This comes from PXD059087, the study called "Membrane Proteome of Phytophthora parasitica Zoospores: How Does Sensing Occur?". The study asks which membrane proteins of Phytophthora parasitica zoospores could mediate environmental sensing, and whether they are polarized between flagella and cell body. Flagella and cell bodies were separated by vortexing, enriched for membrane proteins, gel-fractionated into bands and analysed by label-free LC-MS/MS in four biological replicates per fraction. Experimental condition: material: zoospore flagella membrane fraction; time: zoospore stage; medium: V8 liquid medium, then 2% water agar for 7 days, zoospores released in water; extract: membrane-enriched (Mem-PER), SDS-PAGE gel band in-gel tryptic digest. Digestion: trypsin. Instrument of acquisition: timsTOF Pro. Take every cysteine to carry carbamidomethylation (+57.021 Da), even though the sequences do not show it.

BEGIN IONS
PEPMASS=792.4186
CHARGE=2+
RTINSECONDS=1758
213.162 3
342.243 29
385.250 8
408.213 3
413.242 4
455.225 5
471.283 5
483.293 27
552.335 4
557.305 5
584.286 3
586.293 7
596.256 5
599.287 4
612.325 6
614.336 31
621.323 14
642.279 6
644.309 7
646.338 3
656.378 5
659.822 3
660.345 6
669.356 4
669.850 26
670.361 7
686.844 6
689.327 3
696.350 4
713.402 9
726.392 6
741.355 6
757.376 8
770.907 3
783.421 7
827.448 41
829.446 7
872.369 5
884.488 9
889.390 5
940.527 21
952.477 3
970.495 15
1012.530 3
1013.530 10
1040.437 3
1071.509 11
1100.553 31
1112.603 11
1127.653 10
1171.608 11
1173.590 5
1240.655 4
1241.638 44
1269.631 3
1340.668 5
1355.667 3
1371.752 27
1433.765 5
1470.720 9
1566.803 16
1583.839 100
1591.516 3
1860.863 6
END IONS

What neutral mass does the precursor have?
Result 1582.823 Da; calc: (m/z − 1.00728) × 2.

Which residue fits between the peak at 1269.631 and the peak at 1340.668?
Peak-to-peak difference 71.037; matches alanine (A), residue mass 71.037.

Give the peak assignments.
483.293 -> y5; 614.336 -> y6 +M; 713.402 -> y7 +V; 827.448 -> y8 +N; 940.527 -> y9 +L; 1100.553 -> y10 +C; 1171.608 -> y11 +A; 586.293 -> y11²⁺; 1470.720 -> y14 +VAE; 213.162 -> b2 +LV; 413.242 -> b4 +AE; 644.309 -> b6 +AC; 970.495 -> b9 +LNV; 1269.631 -> b12 +MPA; 1340.668 -> b13 +A; 952.477 -> b9-H2O; 1241.638 -> a12; 783.421 -> precursor-H2O²⁺; 1583.839 -> precursor

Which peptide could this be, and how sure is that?
1. LVAEACLNVMPAAPK (confidence 99%)

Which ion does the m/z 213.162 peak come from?
m/z 213.162 represents b2, namely the first 2 residues (LV), charge 1+.

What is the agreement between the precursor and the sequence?
The computed m/z is 792.4178; the error is therefore +1.0 ppm.

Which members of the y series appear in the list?
y5, y6, y7, y8, y9, y10, y11 and y14.

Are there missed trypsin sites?
None were missed.